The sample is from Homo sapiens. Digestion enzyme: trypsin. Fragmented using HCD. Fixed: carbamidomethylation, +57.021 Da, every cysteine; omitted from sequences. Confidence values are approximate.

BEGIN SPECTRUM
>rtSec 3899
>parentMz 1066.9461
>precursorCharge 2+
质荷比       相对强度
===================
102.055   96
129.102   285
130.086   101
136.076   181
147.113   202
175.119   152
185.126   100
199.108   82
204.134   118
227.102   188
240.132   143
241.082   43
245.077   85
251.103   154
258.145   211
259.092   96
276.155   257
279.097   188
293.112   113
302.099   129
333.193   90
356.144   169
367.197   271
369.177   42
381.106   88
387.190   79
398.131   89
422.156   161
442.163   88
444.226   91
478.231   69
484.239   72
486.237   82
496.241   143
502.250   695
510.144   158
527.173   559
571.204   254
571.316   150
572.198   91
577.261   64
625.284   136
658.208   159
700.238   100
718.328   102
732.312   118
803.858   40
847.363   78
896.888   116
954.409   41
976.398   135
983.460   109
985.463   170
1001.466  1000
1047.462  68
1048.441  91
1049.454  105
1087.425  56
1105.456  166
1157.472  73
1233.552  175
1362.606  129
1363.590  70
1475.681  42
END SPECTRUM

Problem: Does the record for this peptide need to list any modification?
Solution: Yes; cyclisation to pyroglutamate on the N-terminus.

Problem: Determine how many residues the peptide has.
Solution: Its length is 18 residues.

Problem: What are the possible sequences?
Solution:
* (pyro)-QNDGEMLEKEEESEPEEK (secure, 99%)

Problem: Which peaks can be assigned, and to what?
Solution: y1 at 147.11, y2 at 276.16, y4 at 502.25, y6 at 718.33, y7 at 847.36, y8 at 976.40, y9 at 1105.46, y10 at 1233.55, y11 at 1362.61, y12 at 1475.68, y13^2 at 803.86, y15^2 at 896.89, y16^2 at 954.41, b4 at 398.13, b5 at 527.17, b6 at 658.21, b10 at 1157.47, y1-18 at 129.10, y1-17 at 130.09, y2-18 at 258.15, y3-18 at 387.19, y4-18 at 484.24, y9-18 at 1087.43, b4-17 at 381.11, b5-17 at 510.14, int DGE at 302.10, int EPE at 356.14, imm E at 102.06

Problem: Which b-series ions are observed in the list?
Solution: b4, b5, b6 and b10.

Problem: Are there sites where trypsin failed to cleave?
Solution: 1 left uncut: after K9.

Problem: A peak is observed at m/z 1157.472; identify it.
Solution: Assignment for m/z 1157.472: b10, i.e. the first 10 residues (QNDGEMLEKE), charge 1+.